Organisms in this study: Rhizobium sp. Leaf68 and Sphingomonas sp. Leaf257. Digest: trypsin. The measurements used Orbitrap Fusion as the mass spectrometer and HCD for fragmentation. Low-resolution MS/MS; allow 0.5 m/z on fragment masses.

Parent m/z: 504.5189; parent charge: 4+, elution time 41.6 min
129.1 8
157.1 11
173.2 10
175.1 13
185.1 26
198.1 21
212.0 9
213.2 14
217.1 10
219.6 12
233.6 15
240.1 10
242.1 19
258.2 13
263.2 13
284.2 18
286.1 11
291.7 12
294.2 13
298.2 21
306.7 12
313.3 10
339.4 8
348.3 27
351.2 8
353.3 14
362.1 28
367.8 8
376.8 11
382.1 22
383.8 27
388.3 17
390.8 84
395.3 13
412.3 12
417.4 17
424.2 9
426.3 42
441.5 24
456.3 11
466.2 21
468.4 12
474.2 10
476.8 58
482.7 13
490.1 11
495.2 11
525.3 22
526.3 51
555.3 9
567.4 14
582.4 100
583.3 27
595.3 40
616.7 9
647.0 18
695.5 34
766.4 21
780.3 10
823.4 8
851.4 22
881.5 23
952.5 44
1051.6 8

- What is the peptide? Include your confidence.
  RHTAEQGALVADALGHNVR
How sure: confident

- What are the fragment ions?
  129.1,a1
157.1,y1-H2O
175.1,y1
198.1,b3++
263.2,y4++
291.7,y5++
294.2,b2
298.2,b5++
348.3,y6++
351.2,y10+++
383.8,y7++
388.3,y3
390.8,b7++
395.3,b3
426.3,b8++
466.2,b4
476.8,y9++
482.7,b9++
525.3,y4
526.3,y10++
582.4,y5
583.3,y5 isotope
595.3,b5
647.0,y13++
695.5,y6
766.4,y7
780.3,b7
851.4,b8
881.5,y8
952.5,y9
1051.6,y10

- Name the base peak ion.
  Peak m/z 582.4 -> y5: the last 5 residues (GHNVR), charge 1+.

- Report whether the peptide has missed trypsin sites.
  Total missed: 1 (after R1).

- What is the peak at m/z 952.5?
  m/z 952.5 is y9: the last 9 residues (ADALGHNVR), charge 1+.